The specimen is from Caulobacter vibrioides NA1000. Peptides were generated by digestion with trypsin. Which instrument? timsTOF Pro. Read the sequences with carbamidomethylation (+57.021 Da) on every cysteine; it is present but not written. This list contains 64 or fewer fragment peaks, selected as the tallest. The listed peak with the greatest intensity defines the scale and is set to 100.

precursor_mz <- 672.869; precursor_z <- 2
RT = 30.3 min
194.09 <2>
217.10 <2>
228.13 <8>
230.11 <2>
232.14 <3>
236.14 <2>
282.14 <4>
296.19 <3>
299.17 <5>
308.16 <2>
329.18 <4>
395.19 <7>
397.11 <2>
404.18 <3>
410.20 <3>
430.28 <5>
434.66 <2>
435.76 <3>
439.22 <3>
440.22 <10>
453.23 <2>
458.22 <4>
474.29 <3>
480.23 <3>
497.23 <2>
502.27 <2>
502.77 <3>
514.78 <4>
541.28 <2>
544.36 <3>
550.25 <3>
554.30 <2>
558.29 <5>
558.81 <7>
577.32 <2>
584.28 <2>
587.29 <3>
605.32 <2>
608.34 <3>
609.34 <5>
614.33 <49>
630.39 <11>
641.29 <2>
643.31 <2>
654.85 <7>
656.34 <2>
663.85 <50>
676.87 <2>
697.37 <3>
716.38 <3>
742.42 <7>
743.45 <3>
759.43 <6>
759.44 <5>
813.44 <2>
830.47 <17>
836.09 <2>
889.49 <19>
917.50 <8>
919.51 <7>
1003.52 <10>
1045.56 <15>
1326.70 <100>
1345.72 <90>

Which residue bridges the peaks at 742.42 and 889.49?
The gap equals 147.07 and corresponds to phenylalanine (F), which has a residue mass of 147.07.

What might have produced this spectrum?
QVLDFKPLGDGR (almost certain)

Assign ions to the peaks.
228.13 b2; 232.14 y2; 404.18 y4; 439.22 b4-NH3; 440.22 int(PLGDG); 614.33 y6; 663.85 precursor-H2O 2+; 742.42 y7; 889.49 y8

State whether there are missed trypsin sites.
No missed sites.

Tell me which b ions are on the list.
b2.

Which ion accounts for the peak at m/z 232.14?
The ion at m/z 232.14 is y2, corresponding to the last 2 residues (GR), charge 1+.